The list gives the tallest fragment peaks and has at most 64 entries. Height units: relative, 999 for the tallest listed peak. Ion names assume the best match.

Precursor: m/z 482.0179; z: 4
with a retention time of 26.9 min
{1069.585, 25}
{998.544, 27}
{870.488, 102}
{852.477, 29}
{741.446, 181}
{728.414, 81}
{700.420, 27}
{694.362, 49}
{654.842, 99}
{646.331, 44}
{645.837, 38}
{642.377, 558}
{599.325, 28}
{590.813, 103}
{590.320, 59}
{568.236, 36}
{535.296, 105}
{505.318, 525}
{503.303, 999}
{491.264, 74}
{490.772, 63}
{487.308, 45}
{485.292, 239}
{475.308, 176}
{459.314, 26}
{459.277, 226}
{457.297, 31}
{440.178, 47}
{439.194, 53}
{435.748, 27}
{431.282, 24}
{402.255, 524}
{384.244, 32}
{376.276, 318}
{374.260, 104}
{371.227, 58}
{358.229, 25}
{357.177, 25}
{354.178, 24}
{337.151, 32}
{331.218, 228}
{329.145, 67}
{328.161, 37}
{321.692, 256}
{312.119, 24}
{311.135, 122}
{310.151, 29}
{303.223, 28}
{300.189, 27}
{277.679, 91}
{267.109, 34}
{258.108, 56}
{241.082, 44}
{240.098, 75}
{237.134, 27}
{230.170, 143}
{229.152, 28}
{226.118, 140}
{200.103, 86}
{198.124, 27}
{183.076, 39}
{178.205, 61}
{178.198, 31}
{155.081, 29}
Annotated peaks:
- int. PQ-CO, 198.124
- int. QA, 200.103
- int. PQ, 226.118
- tag ion, 230.170
- int. VH, 237.134
- int. QE-H2O, 240.098
- int. QE, 258.108
- int. HE, 267.109
- a1+, 303.223
- int. AQE-H2O, 311.135
- y3++, 321.692
- int. QQA, 328.161
- int. AQE, 329.145
- b1+, 331.218
- int. PQQ, 354.178
- int. QEV, 357.177
- y4++, 371.227
- a2+, 374.260
- y1+, 376.276
- b2-H2O+, 384.244
- b2+, 402.255
- y5++, 435.748
- a3+, 475.308
- b3-H2O+, 485.292
- y2-H2O+, 487.308
- y6-H2O++, 490.772
- y6-NH3++, 491.264
- b3+, 503.303
- y2+, 505.318
- y7++, 535.296
- y8-H2O++, 590.320
- y8-NH3++, 590.813
- y8++, 599.325
- y3+, 642.377
- y9-NH3++, 654.842
- a5+, 700.420
- b5+, 728.414
- y4+, 741.446
- y5-H2O+, 852.477
- y5+, 870.488
- y6+, 998.544
- y7+, 1069.585
Best match: (tmt)-TATPQQAQEVHEK(tmt) (very strong, 99%)
PTMs: a TMT 6/10/11-plex tag on the N-terminus and a TMT 6/10/11-plex tag on K13; Theoretical neutral mass: 1924.0420 Da; Error: +0.3 ppm; Intensity explained: 85%; Cleavages seen: 11 of 12; Source protein: Triosephosphate isomerase (Tpi1, P17751); Order not fixed by the main ion series: P4-Q5

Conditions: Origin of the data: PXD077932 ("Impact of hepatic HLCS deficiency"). The sample was prepared from Mus musculus. Recorded for this sample: run type: fraction series; material: liver; genotype: Hlcs floxed; time: 24 h fasted; tmt mix: eGFP-injected control and iCre-injected Hlcs liver knockout; fraction: 20. The proteins had been digested by trypsin. The peptide ions were fragmented by HCD; the mass spectrometer was Orbitrap Fusion Lumos.